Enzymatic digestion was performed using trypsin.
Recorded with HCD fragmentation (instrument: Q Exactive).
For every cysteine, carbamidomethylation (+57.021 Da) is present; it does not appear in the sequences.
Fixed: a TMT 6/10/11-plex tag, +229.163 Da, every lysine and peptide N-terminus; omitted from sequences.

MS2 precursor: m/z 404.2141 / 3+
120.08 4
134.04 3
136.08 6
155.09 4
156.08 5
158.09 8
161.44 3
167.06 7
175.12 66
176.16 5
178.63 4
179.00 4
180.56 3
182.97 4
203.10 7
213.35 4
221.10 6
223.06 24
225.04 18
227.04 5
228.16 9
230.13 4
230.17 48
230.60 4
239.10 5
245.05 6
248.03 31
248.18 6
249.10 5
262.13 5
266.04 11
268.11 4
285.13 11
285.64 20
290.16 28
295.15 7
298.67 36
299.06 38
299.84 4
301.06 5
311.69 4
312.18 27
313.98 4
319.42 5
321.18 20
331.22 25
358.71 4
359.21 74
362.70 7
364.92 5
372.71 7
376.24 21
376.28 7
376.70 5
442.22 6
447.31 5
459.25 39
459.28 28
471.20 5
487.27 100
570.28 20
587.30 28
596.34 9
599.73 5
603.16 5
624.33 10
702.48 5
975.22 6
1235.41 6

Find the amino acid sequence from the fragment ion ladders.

The precursor m/z of 404.2141 at charge 3+ translates to a neutral mass of 1209.620 Da.

y series read C-terminus first; origin at water plus a proton (19.018):
y1 175.12: +156.10 = R
y2 312.18: +137.06 = H
y3 459.25: +147.07 = F
y4 587.30: +128.05 = Q
The whole peptide (MH+) lies 623.33 above the last y ion, matching unidentified residues

b-ion ladder, read starting at the N-terminus, from a single proton (1.007):
b1 359.21: +358.20 = E with the terminal +229.16
b2 487.27: +128.06 = Q
b3 624.33: +137.06 = H

The matching peptide is EQHQFHR; 1209.621 Da is its calculated mass.

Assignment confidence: 0.99
Ion assignments: 487.27 [b2+]; 359.21 [b1+]; 175.12 [y1+]; 230.17 [intact tag]; 459.25 [y3+]; 459.28 [a2+]; 587.30 [y4+]; 312.18 [y2+]; 331.22 [a1+]; 285.64 [y4-NH3++]; 570.28 [y4-NH3+]; 285.13 [internal-FH]; 624.33 [b3+]; 596.34 [a3+]; 158.09 [y1-NH3+]; 295.15 [y2-NH3+]; 442.22 [y3-NH3+]; 376.70 [b4++]; 230.13 [y3++]; 120.08 [imm(F)]